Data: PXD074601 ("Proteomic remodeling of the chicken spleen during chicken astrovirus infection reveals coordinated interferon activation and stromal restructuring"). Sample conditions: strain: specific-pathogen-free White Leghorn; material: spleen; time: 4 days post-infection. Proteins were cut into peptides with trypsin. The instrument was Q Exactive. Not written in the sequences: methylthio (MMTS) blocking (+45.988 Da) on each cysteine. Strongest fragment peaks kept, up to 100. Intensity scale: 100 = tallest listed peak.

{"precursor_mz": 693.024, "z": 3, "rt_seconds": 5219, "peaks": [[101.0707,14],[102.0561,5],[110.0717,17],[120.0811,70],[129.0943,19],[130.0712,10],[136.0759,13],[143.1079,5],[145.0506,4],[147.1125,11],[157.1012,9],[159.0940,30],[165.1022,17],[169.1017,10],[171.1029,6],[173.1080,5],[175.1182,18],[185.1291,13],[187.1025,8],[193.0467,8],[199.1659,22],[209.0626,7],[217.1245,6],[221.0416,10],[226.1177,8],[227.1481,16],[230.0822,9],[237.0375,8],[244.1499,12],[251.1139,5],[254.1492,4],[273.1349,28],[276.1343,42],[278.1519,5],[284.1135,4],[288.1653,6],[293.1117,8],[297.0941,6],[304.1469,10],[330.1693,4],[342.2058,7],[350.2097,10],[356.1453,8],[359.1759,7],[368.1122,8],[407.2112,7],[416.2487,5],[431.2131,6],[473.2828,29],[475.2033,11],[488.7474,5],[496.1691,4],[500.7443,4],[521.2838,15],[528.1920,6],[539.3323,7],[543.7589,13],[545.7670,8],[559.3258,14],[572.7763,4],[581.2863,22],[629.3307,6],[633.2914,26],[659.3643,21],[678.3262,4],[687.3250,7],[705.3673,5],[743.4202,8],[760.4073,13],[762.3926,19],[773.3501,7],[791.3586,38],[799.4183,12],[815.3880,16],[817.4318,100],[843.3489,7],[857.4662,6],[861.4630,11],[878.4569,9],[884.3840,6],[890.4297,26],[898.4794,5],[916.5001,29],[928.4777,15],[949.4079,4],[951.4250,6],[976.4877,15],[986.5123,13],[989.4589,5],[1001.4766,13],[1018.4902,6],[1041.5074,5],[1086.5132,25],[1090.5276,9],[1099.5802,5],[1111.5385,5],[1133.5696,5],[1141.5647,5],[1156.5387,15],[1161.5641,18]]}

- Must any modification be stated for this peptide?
  No modifications to list.

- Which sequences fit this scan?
  VIHGNPSGVDNAVGTWGGALR [high, 99%]

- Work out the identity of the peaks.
  175.1182 is y1, 473.2828 is y5, 659.3643 is y6, 760.4073 is y7, 817.4318 is y8, 916.5001 is y9, 521.2838 is b5, 705.3673 is b7, 762.3926 is b8, 861.4630 is b9, 976.4877 is b10, 488.7474 is b10++, 1090.5276 is b11, 545.7670 is b11++, 1161.5641 is b12, 581.2863 is b12++, 799.4183 is y8-H2O, 572.7763 is b12-NH3++, 1133.5696 is a12, 110.0717 is imm. H, 159.0940 is imm. W

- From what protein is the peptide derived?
  Mevalonate kinase (MVK, A0A8V0ZEQ7), residues 206 to 226.

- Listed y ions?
  y1, y5, y6, y7, y8 and y9.

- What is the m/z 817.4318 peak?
  m/z 817.4318 is identified as y8, representing the last 8 residues (GTWGGALR), charge 1+.

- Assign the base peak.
  m/z 817.4318, ion y8, the last 8 residues (GTWGGALR), charge 1+.